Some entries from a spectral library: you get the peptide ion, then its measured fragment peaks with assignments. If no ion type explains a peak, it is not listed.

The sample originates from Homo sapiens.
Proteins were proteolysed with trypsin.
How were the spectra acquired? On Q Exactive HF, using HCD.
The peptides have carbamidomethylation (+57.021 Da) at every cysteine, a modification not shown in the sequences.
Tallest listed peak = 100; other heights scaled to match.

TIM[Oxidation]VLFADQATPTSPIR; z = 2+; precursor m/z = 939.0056
175.120 68 y1
187.145 14 a2
215.140 14 b2
344.164 12 b3-H2O
360.200 30 internal IM[Oxidation]V
362.176 72 b3
385.259 23 y3
670.392 96 y6
771.440 39 y7
842.476 31 y8
970.535 34 y9
971.523 18 b9-CH4SO
1085.564 53 y10
1156.607 70 y11
1303.673 100 y12
1416.769 42 y13
Match confidence: secure, 99%